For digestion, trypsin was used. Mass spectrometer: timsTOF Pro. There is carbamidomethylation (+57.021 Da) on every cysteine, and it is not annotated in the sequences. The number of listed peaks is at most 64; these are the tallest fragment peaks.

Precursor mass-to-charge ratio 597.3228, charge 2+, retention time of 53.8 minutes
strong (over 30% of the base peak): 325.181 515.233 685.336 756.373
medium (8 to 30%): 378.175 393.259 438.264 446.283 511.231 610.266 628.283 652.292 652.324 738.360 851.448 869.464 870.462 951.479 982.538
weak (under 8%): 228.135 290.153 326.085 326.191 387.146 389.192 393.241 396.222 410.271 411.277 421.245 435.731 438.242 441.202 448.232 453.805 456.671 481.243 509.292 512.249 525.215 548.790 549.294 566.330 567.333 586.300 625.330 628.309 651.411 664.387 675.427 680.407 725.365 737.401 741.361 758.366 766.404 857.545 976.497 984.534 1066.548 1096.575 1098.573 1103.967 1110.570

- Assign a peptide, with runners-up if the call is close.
  PNLLAGIHCAK (confidence 0.99)

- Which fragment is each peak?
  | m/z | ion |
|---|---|
| 325.181 | b3 |
| 378.175 | y3 |
| 410.271 | a4 |
| 421.245 | b4-NH3 |
| 438.264 | b4 |
| 509.292 | b5 |
| 515.233 | y4 |
| 548.790 | y10++ |
| 549.294 | b6-NH3 |
| 566.330 | b6 |
| 628.309 | y5 |
| 685.336 | y6 |
| 756.373 | y7 |
| 869.464 | y8 |
| 976.497 | b9 |
| 982.538 | y9 |
| 1096.575 | y10 |

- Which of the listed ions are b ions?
  b3, b4, b5, b6 and b9.

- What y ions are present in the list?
  y3, y4, y5, y6, y7, y8, y9 and y10.

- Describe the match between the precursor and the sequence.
  Expected m/z 597.3266; deviation -6.4 ppm.

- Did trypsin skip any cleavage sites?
  It has none.